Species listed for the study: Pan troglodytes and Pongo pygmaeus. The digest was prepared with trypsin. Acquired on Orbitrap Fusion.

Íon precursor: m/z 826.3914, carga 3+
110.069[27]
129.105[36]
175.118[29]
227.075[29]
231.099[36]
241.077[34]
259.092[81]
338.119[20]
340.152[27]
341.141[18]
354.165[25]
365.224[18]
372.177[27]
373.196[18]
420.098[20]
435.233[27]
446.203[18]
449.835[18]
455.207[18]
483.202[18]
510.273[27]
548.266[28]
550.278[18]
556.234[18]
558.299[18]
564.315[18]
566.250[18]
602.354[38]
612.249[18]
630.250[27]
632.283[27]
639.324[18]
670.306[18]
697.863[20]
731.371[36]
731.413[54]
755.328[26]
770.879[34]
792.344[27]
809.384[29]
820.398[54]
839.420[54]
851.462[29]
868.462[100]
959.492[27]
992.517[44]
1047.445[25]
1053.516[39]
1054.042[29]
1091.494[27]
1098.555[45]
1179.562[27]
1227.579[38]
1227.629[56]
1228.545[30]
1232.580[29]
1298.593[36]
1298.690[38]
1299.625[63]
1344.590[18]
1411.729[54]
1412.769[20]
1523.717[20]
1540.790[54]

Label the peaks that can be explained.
{"y1 +R": 175.118, "y5": 602.354, "y6 +E": 731.413, "y7 +H": 868.462, "y9 +TE": 1098.555, "y10 +E": 1227.579, "y12 +LA": 1411.729, "y13 +E": 1540.790, "y13²⁺": 770.879, "y14²⁺ +H": 839.420, "y18²⁺": 1053.516, "b2 +EE": 259.092, "b3 +L": 372.177, "b5 +EE": 630.250, "b10": 1179.562, "y12-NH3²⁺": 697.863, "y13-NH3": 1523.717, "b3-H2O": 354.165, "b4-H2O": 483.202, "b5-H2O": 612.249, "b11-H2O": 1232.580, "a2": 231.099, "prec-H2O³⁺": 820.398, "imm(H)": 110.069}

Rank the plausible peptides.
EELEEVAHELAETEHENTVLR (prob. 0.99)

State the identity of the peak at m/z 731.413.
The m/z 731.413 peak is y6, meaning the last 6 residues (ENTVLR), charge 1+.

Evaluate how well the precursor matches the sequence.
Since the calculated m/z is 826.3979, the error works out to -7.8 ppm.

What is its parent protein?
Outer dense fiber protein 2 (ODF2, A0A6D2W3W4, Pan troglodytes), residues 160 to 180 (not unique: other genes encoding it, 7).